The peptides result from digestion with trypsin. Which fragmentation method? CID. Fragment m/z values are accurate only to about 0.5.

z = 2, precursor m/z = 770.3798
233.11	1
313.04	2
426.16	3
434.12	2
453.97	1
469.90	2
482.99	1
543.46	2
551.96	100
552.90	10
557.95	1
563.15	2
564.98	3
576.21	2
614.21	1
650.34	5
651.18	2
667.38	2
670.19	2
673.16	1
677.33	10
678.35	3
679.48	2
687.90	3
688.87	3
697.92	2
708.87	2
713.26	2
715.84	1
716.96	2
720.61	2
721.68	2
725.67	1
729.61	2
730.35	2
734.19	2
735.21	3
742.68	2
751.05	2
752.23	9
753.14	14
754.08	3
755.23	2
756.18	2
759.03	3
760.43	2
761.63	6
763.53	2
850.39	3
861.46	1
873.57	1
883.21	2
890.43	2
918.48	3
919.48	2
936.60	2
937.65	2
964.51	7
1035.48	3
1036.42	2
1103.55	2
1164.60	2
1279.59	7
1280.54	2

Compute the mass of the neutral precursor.
1538.745 Da, i.e. (m/z − 1.00728) × 2.

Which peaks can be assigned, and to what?
y5	563.15
y6	650.34
y6 isotope	651.18
y13-H2O++	687.90
b7-NH3	760.43
y8	850.39
y9	964.51
y10	1035.48
y10 isotope	1036.42
y11	1164.60
y12	1279.59
y12 isotope	1280.54

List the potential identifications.
FIDEANSLSESISK 99%

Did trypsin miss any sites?
The peptide contains none.

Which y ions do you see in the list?
y5, y6, y8, y9, y10, y11 and y12.